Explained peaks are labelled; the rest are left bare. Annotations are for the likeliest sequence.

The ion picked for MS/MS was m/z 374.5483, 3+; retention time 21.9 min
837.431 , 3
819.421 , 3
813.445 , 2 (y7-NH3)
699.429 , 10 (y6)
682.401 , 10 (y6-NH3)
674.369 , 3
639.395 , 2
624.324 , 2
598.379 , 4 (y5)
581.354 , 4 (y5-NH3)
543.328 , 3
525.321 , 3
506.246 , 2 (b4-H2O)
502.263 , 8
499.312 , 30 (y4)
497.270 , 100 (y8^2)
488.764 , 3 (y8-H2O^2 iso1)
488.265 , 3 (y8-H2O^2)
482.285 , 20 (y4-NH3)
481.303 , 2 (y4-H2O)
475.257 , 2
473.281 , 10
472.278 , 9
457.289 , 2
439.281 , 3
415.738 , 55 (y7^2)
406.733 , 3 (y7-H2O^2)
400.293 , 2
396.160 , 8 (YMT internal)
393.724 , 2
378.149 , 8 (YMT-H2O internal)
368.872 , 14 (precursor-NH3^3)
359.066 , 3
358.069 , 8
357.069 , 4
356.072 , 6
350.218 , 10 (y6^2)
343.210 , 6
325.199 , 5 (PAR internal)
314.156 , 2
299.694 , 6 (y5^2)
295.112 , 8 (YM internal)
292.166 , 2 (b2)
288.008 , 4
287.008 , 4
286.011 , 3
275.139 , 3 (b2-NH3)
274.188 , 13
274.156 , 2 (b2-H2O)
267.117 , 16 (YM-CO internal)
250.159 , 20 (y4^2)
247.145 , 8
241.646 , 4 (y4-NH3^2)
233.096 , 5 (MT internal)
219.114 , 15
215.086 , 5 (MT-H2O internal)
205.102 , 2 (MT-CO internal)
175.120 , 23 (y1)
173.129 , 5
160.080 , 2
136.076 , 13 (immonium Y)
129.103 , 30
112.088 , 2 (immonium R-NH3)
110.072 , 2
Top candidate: KYMTVPARR
Probability: 99%
PTMs: none | Chemical formula: C49H84N16O12S | Calculated mass: 1120.6175 Da | Intensity explained: 70% | Bond coverage: 6 of 8 | Protein's organism: Homo sapiens | Observed mass: 1120.623 Da | Order not shown by the fragments: P6-R8

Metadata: Organism: Homo sapiens. The enzyme used for digestion was trypsin. Fragmentation used: HCD.